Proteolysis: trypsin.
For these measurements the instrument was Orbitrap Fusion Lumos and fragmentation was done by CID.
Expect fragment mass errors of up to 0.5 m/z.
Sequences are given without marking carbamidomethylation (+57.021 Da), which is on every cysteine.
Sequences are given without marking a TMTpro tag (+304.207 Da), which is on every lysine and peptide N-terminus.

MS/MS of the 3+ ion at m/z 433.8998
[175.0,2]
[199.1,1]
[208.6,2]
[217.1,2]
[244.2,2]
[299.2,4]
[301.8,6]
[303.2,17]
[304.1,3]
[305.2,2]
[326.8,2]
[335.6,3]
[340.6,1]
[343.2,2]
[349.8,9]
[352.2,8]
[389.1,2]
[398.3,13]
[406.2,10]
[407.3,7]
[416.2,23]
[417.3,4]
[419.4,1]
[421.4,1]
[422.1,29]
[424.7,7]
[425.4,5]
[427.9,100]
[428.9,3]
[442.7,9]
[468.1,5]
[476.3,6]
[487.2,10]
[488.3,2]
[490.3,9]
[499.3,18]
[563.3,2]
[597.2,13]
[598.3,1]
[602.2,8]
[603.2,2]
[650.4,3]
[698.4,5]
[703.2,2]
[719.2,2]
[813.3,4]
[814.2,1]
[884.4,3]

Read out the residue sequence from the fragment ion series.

The neutral mass is 1298.678 Da for the 3+ precursor at m/z 433.8998.

y ions read from the C-terminal end; the starting point is water plus a proton (19.018):
y1 175.0: +156.0 = R
y2 303.2: +128.2 = Q
y3 416.2: +113.0 = L/I
y4 487.2: +71.0 = A
y5 602.2: +115.0 = D
y6 703.2: +101.0 = T
What remains between the final y ion and the whole peptide (MH+)? 596.5 = a gap consistent with E + Y, after taking off the terminal +304.21

b ions: N-terminus first, starting mass one proton (1.007):
b1 468.1: +467.1 = Y with the terminal +304.21
b2 597.2: +129.1 = E
b3 698.4: +101.2 = T
b4 813.3: +114.9 = D
b5 884.4: +71.1 = A
Beyond the last b ion, up to the whole peptide (MH+, less water): 397.3 = an unread stretch

This spectrum was matched to YETDAIQR, which has a computed mass of 1298.679 Da. Note that the steps do not separate L from I.

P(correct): 99%
Peak annotations:
ion	m/z
y1+	175.0
y4++	244.2
y5++	301.8
y2+	303.2
b3++	349.8
y6++	352.2
y3-H2O+ or b4-H2O++	398.3
y3+	416.2
y3+ iso1	417.3
prec-H2O+++	427.9
b5++	442.7
b1+	468.1
y4+	487.2
y4+ iso1	488.3
b6-H2O++	490.3
b6++	499.3
b7++	563.3
b2+	597.2
b2+ iso1	598.3
y5+	602.2
y5+ iso1	603.2
b3+	698.4
y6+	703.2
b4+	813.3
b4+ iso1	814.2
b5+	884.4